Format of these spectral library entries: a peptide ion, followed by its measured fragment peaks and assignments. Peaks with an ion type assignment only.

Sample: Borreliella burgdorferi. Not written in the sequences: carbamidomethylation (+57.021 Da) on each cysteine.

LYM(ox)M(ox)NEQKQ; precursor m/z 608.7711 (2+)
86.10 <51.6> "imm. L/I"
87.06 <19.0> "imm. N"
102.06 <16.3> "imm. E"
130.05 <27.5> "y1-NH3"
136.08 <93.1> "imm. Y"
147.08 <56.6> "y1"
249.16 <100.0> "a2"
258.14 <45.4> "y2-NH3"
275.17 <41.4> "y2"
276.17 <10.7> "y2 M+1"
277.15 <30.5> "b2"
372.15 <10.1> "internal NEQ"
386.20 <16.4> "y3-NH3"
403.23 <13.0> "y3"
424.19 <13.2> "b3"
470.70 <10.9> "y7^2"
538.16 <16.9> "internal M(ox)M(ox)NE"
629.29 <14.4> "y5-NH3"
646.32 <18.8> "y5"
685.27 <11.5> "b5"
729.35 <18.3> "y6-CH4SO"
793.35 <33.2> "y6"
876.39 <45.1> "y7-CH4SO"
878.37 <9.6> "b7-CH4SO"
940.38 <38.3> "y7"
1039.46 <18.6> "y8-CH4SO"
1103.45 <16.4> "y8"
Chance of being right: 0.99

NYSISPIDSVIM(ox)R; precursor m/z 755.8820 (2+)
136.08 <100.0> "imm. Y"
175.12 <15.1> "y1"
250.12 <63.7> "a2"
261.09 <13.4> "b2-NH3"
278.11 <48.1> "b2"
347.14 <60.2> "b3-H2O"
365.15 <15.9> "b3"
557.34 <16.6> "y5-CH4SO"
621.34 <14.4> "y5"
672.37 <10.9> "y6-CH4SO"
736.37 <14.7> "y6"
882.51 <76.8> "y8-CH4SO"
946.51 <50.7> "y8"
969.54 <92.3> "y9-CH4SO"
1033.54 <61.1> "y9"
1082.63 <25.7> "y10-CH4SO"
1146.62 <10.8> "y10"
1169.66 <47.7> "y11-CH4SO"
1233.66 <22.9> "y11"
Chance of being right: 0.99

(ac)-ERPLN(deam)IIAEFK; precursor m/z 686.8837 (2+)
102.06 <7.7> "imm. E"
120.08 <42.5> "imm. F"
129.10 <52.7> "y1-H2O"
130.09 <18.1> "y1-NH3"
147.11 <50.7> "y1"
201.09 <9.3> "internal AE"
276.17 <7.4> "y2-H2O"
294.18 <46.1> "y2"
383.71 <8.3> "b6^2"
405.21 <15.3> "y3-H2O"
423.23 <9.5> "y3"
440.26 <10.6> "b7^2"
494.26 <19.0> "y4"
607.35 <7.7> "y5"
653.34 <27.7> "b5"
678.37 <12.2> "precursor-NH3^2"
738.43 <17.1> "a6"
766.42 <45.7> "b6"
851.51 <14.8> "a7"
879.51 <32.8> "b7"
922.55 <15.8> "a8"
950.54 <38.6> "b8"
1051.59 <31.1> "a9"
1062.56 <10.7> "b9-NH3"
1079.59 <100.0> "b9"
1198.66 <12.1> "a10"
1226.65 <17.3> "b10"
Chance of being right: 0.90

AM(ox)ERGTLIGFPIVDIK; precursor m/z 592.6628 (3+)
120.08 <72.9> "imm. F"
129.10 <25.9> "y1-H2O"
130.09 <7.9> "y1-NH3"
147.11 <18.7> "y1"
183.15 <18.4> "internal PI-CO"
211.14 <18.2> "internal PI"
260.20 <37.2> "y2"
310.21 <6.7> "internal PIV"
328.19 <5.6> "internal IVD"
342.72 <23.1> "y6^2"
375.23 <14.1> "y3"
425.24 <57.8> "internal PIVD"
474.29 <21.4> "y4"
538.33 <11.2> "internal PIVDI"
587.38 <14.6> "y5"
644.28 <5.5> "b6-H2O"
662.30 <17.7> "b6"
684.43 <100.0> "y6"
711.38 <14.7> "b7-CH4SO"
747.39 <21.2> "a7"
757.37 <4.6> "b7-H2O"
775.38 <86.6> "b7"
824.47 <4.2> "b8-CH4SO"
831.50 <8.3> "y7"
881.49 <24.7> "b9-CH4SO"
888.52 <42.7> "y8"
917.49 <4.6> "a9"
945.49 <69.6> "b9"
1028.56 <11.6> "b10-CH4SO"
1064.56 <11.8> "a10"
1092.56 <16.8> "b10"
Chance of being right: 0.99

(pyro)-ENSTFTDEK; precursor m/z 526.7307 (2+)
84.04 <19.7> "a1"
84.08 <20.3> "imm. K-NH3"
102.06 <12.3> "imm. E"
120.08 <39.6> "imm. F"
129.10 <38.6> "y1-H2O"
130.09 <23.3> "y1-NH3"
147.11 <37.9> "y1"
198.09 <5.9> "a2"
208.07 <8.3> "b2-H2O"
209.06 <8.1> "b2-NH3"
217.08 <7.8> "internal TD"
221.13 <10.2> "internal TF-CO"
226.08 <30.7> "b2"
227.07 <6.2> "internal DE-H2O"
245.08 <5.3> "internal DE"
249.12 <11.7> "internal TF"
258.15 <66.0> "y2-H2O"
276.16 <69.5> "y2"
285.12 <5.1> "a3"
295.10 <11.5> "b3-H2O"
296.09 <8.8> "b3-NH3"
313.11 <8.6> "b3"
364.15 <6.5> "internal FTD"
391.18 <32.9> "y3"
396.15 <27.2> "b4-H2O"
397.14 <7.1> "b4-NH3"
465.20 <4.9> "internal TFTD"
474.22 <10.4> "y4-H2O"
492.23 <85.8> "y4"
493.19 <5.7> "internal FTDE"
621.29 <21.2> "y5-H2O"
639.30 <100.0> "y5"
722.34 <8.2> "y6-H2O"
740.35 <26.3> "y6"
809.37 <7.0> "y7-H2O"
827.38 <13.1> "y7"
Chance of being right: 0.99